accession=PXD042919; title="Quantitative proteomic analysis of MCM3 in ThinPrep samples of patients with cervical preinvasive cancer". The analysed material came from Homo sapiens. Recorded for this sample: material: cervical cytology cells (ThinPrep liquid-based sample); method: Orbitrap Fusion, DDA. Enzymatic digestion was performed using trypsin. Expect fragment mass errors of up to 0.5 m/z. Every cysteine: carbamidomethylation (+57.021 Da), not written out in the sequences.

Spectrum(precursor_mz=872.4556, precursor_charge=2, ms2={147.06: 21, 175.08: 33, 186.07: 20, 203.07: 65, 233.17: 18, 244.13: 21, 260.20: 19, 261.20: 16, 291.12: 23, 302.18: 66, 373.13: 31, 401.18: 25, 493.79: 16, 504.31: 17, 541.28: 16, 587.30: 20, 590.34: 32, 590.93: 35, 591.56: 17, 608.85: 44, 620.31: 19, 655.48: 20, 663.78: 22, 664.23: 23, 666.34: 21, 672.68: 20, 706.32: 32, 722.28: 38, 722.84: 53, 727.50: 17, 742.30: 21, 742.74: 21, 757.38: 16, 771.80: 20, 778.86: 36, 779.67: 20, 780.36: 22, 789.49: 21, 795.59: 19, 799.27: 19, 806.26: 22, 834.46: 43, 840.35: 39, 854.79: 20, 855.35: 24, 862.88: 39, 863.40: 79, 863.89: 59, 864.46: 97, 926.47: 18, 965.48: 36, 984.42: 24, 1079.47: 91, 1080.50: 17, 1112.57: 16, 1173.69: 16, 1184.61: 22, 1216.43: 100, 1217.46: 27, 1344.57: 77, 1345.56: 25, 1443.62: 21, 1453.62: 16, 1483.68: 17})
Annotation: 863.40 = parent-H2O²⁺; 984.42 = y9; 291.12 = y3; 147.06 = y1; 742.30 = b6-H2O or y13²⁺; 186.07 = y2-H2O; 620.31 = y6; 799.27 = y14²⁺ or b14²⁺; 233.17 = a2; 1483.68 = y13; 727.50 = b12²⁺; 504.31 = b4; 1453.62 = b12; 1112.57 = y10; 757.38 = y7
Putative IDs:
- FLNEQKNLHSEISGK (prob. 99%)
Elemental formula: C76H122N22O25; Calculated mass: 1742.8951 Da; Precursor mass error: +0.9 ppm; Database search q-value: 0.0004; Protein: Desmoplakin (DSP, P15924); Species: Homo sapiens; Observed mass: 1742.897 Da; Stretches of unproven order: F1-L2, N3-E4, N7-L8, S10-I12, S13-G14